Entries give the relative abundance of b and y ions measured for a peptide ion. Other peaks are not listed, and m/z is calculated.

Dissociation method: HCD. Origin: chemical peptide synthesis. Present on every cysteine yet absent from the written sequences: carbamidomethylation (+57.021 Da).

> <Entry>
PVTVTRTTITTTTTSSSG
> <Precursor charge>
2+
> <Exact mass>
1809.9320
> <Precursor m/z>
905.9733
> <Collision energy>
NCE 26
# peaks
969.57 / 100.0 b9, 1070.62 / 49.6 b10, 1272.72 / 48.2 b12
1171.67 / 42.5 b11, 1373.76 / 35.5 b13, 438.18 / 27.4 y5
197.13 / 22.2 b2, 1474.81 / 19.6 b14, 539.23 / 19.3 y6
856.49 / 18.7 b8, 535.81 / 18.5 b10 2+, 250.10 / 17.2 y3
1614.82 / 17.1 y16, 163.07 / 17.1 y2, 842.37 / 16.8 y9
337.14 / 16.7 y4, 298.18 / 14.2 b3, 1414.70 / 13.7 y14
654.39 / 13.2 b6, 640.28 / 12.5 y7, 636.86 / 12.3 b12 2+
868.46 / 11.4 b17 2+, 1561.84 / 11.2 b15, 687.39 / 11.1 b13 2+
586.34 / 9.9 b11 2+
//

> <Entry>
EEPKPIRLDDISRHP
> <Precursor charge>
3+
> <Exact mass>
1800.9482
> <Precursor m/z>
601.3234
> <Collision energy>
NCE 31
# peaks
659.86 / 100.0 y11 2+, 772.44 / 62.8 y13 2+, 723.91 / 15.7 y12 2+
611.34 / 10.9 y10 2+, 259.09 / 9.4 b2, 116.07 / 8.5 y1
609.35 / 7.5 y5, 843.95 / 4.5 b14 2+, 496.26 / 3.9 y4
775.42 / 3.7 b13 2+, 253.13 / 2.2 y2
//

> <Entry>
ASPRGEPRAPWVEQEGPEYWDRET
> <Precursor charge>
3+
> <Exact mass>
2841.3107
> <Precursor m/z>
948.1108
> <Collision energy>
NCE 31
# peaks
598.29 / 100.0 b6, 405.21 / 69.9 y3, 1123.02 / 48.4 y18 2+
1152.50 / 29.2 y9, 845.92 / 28.3 b15 2+, 717.37 / 27.3 b13 2+
987.48 / 24.6 b18 2+, 869.38 / 23.9 y6, 1219.56 / 23.7 b21 2+
426.23 / 23.5 b8 2+, 412.23 / 13.7 b4, 1095.47 / 12.4 y8
706.32 / 10.0 y5, 874.43 / 9.6 b16 2+, 1069.01 / 9.6 b19 2+
781.40 / 9.4 b14 2+, 461.75 / 8.7 b9 2+, 1281.54 / 8.2 y10
520.24 / 7.9 y4, 548.24 / 7.6 y8 2+, 1409.60 / 7.0 y11
159.08 / 4.8 b2, 120.07 / 3.0 y1
//

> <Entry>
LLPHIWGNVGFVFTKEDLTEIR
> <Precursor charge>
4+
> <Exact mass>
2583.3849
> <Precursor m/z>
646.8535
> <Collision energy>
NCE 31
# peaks
777.91 / 100.0 y13 2+, 626.33 / 63.3 y10 2+, 227.18 / 52.2 b2
675.87 / 50.0 y11 2+, 875.45 / 40.3 y7, 931.51 / 38.1 b8
786.75 / 37.7 y20 3+, 749.40 / 36.3 y12 2+, 175.12 / 29.8 y1
288.20 / 27.5 y2, 754.40 / 26.7 y19 3+, 552.80 / 24.9 y9 2+
1104.59 / 20.8 y9, 502.27 / 20.1 y8 2+, 746.40 / 19.6 y6
1006.02 / 17.9 y17 2+, 912.98 / 16.6 y16 2+, 1003.54 / 16.1 y8
1251.66 / 15.9 y10, 1087.60 / 15.2 b10, 518.29 / 15.0 y4
1062.56 / 14.8 y18 2+, 827.45 / 12.4 y14 2+, 631.38 / 12.0 y5
461.29 / 9.4 b4, 574.37 / 9.4 b5, 417.25 / 6.3 y3
884.47 / 6.2 y15 2+, 817.47 / 5.6 b7, 1030.58 / 5.1 b9
766.40 / 5.0 b20 3+, 466.26 / 4.5 b8 2+, 617.84 / 3.9 b11 2+
450.91 / 3.6 y11 3+
//

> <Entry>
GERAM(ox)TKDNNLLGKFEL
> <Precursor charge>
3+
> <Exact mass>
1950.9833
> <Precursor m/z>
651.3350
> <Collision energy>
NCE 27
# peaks
706.41 / 100.0 y6, 593.33 / 84.8 y5, 772.90 / 64.4 b14 2+
680.34 / 53.9 b12 2+, 623.80 / 50.4 b11 2+, 132.10 / 46.5 y1
567.25 / 35.0 b10 2+, 846.43 / 29.7 b15 2+, 453.21 / 29.4 b8 2+
510.23 / 29.1 b9 2+, 708.85 / 27.9 b13 2+, 662.29 / 24.4 b6
561.24 / 23.2 b5, 819.50 / 21.7 y7, 408.21 / 21.4 y3
910.95 / 18.9 b16 2+, 261.14 / 14.7 y2, 536.31 / 14.2 y4
343.17 / 11.7 b3, 790.39 / 11.5 b7, 805.42 / 10.4 y14 2+
933.54 / 10.2 y8, 905.41 / 9.6 b8, 1047.58 / 7.5 y9
414.21 / 6.9 b4, 1162.61 / 6.0 y10, 187.07 / 4.9 b2
395.70 / 4.6 b7 2+, 410.25 / 4.4 y7 2+
//

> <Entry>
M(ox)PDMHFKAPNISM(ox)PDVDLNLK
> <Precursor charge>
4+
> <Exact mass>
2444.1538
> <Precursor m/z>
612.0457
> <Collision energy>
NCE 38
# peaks
913.50 / 100.0 y8, 147.11 / 59.8 y1, 701.42 / 54.5 y6
374.24 / 47.7 y3, 602.35 / 47.1 y5, 487.32 / 44.3 y4
816.45 / 40.0 y7, 260.20 / 29.5 y2, 593.26 / 22.2 b10 2+
457.25 / 21.1 y8 2+, 244.17 / 11.1 y4 2+, 775.29 / 8.9 b6
360.12 / 7.4 b3, 729.33 / 6.6 b19 3+
//

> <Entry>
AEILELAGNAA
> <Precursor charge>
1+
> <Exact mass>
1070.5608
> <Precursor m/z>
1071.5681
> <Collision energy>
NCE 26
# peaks
556.30 / 100.0 b5, 982.52 / 87.1 b10, 669.38 / 72.0 b6
740.42 / 51.3 b7, 314.17 / 40.0 b3, 427.26 / 36.2 b4
797.44 / 22.3 b8, 516.28 / 22.2 y6, 911.48 / 20.9 b9
201.09 / 8.5 b2, 645.32 / 7.3 y7, 403.19 / 6.2 y5
758.40 / 3.3 y8, 332.16 / 2.2 y4, 275.14 / 1.7 y3
//

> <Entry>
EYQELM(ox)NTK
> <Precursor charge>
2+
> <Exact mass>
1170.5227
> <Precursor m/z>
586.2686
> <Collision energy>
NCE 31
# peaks
751.37 / 100.0 y6, 622.32 / 85.8 y5, 509.24 / 80.0 y4
362.20 / 54.1 y3, 879.42 / 43.5 y7, 248.16 / 25.3 y2
147.11 / 17.2 y1, 293.11 / 12.1 b2, 421.17 / 8.3 b3
311.67 / 7.7 y5 2+, 440.22 / 4.4 y7 2+
//

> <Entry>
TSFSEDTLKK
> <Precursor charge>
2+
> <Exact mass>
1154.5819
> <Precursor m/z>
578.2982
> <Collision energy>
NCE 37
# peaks
820.44 / 100.0 y7, 147.11 / 98.7 y1, 967.51 / 67.1 y8
189.09 / 65.7 b2, 275.21 / 51.0 y2, 733.41 / 31.4 y6
489.34 / 25.0 y4, 1054.54 / 22.2 y9, 604.37 / 20.6 y5
410.72 / 16.9 y7 2+, 484.26 / 14.7 y8 2+, 388.29 / 13.8 y3
//

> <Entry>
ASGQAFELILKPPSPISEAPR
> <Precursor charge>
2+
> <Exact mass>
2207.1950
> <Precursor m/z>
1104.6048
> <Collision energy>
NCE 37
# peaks
1050.56 / 100.0 y10, 1178.65 / 19.1 y11, 1291.74 / 18.2 y12
1404.82 / 9.0 y13, 343.21 / 8.7 y3, 344.16 / 8.2 b4
953.51 / 7.7 y9, 804.39 / 6.1 b8, 415.19 / 5.1 b5
769.42 / 5.0 y7, 1517.91 / 4.8 y14, 691.30 / 4.6 b7
272.17 / 3.7 y2, 1646.95 / 3.2 y15, 525.78 / 3.1 y10 2+
562.26 / 3.0 b6, 175.12 / 2.9 y1, 856.45 / 2.6 y8
159.08 / 2.5 b2, 559.28 / 2.0 y5, 917.47 / 1.9 b9
472.25 / 1.5 y4, 1794.02 / 1.5 y16, 1255.70 / 0.8 b12
//

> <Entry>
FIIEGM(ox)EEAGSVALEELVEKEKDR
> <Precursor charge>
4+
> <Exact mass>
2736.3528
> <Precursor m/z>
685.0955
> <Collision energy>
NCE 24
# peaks
826.41 / 100.0 y22 3+, 851.45 / 98.4 y15 2+, 729.89 / 71.1 y12 2+
886.97 / 67.9 y16 2+, 261.16 / 46.4 b2, 745.70 / 31.6 y20 3+
822.94 / 30.6 y14 2+, 694.38 / 29.0 y11 2+, 779.43 / 22.0 y13 2+
637.83 / 21.8 y10 2+, 1016.02 / 20.2 y18 2+, 951.49 / 18.7 y17 2+
788.71 / 17.5 y21 3+, 836.39 / 17.4 b7, 567.97 / 13.5 y15 3+
503.29 / 13.1 b4, 374.24 / 11.9 b3, 965.43 / 11.7 b8
1118.04 / 10.8 y20 2+, 175.12 / 6.5 y1, 707.34 / 5.9 b6
548.96 / 5.2 y14 3+, 573.31 / 4.1 y9 2+, 591.65 / 3.9 y16 3+
519.95 / 3.7 y13 3+
//

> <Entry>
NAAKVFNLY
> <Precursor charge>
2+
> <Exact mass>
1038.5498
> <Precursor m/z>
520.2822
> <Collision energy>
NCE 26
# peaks
745.40 / 100.0 b7, 182.08 / 98.4 y1, 854.48 / 66.1 y7
858.48 / 51.3 b8, 186.09 / 38.4 b2, 295.17 / 25.5 y2
373.20 / 21.9 b7 2+, 783.44 / 19.9 y6, 631.36 / 15.0 b6
257.12 / 12.3 b3, 484.29 / 10.1 b5, 925.51 / 9.4 y8
429.75 / 6.8 b8 2+, 385.22 / 3.9 b4, 556.28 / 3.0 y4
409.21 / 2.9 y3, 655.34 / 1.5 y5
//